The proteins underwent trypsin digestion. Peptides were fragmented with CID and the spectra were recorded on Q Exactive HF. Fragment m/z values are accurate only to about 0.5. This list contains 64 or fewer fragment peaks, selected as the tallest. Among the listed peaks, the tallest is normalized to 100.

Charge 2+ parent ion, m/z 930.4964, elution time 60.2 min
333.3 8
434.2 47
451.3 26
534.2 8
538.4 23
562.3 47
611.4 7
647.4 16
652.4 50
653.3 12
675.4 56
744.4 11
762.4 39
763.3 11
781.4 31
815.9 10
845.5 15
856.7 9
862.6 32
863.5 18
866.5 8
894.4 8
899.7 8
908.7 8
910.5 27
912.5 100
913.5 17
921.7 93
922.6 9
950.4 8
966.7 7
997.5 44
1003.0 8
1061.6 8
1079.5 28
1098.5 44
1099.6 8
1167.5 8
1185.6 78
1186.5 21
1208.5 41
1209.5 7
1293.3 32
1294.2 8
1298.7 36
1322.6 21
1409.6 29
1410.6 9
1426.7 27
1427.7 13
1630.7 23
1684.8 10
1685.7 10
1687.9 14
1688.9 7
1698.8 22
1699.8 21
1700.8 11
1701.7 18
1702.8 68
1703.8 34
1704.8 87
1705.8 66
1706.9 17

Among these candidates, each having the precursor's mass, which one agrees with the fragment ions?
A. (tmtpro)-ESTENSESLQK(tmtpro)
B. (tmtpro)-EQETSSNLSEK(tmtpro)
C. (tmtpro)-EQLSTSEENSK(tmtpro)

Selected: C, (tmtpro)-EQLSTSEENSK(tmtpro).

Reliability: 0.99
Ion assignments: 434.2 is b1+; 451.3 is y1+; 534.2 is a2+; 538.4 is y2+; 562.3 is b2+; 647.4 is a3+; 652.4 is y3+; 653.3 is y3+ iso1; 675.4 is b3+; 744.4 is b4-H2O+; 762.4 is b4+; 763.3 is b4+ iso1; 781.4 is y4+; 845.5 is b5-H2O+; 863.5 is b5+; 910.5 is y5+; 921.7 is prec-H2O++; 950.4 is b6+; 997.5 is y6+; 1061.6 is b7-H2O+; 1079.5 is b7+; 1098.5 is y7+; 1099.6 is y7+ iso1; 1167.5 is y8-H2O+; 1185.6 is y8+; 1186.5 is y8+ iso1; 1208.5 is b8+; 1209.5 is b8+ iso1; 1298.7 is y9+; 1322.6 is b9+; 1409.6 is b10+; 1410.6 is b10+ iso1; 1426.7 is y10+; 1427.7 is y10+ iso1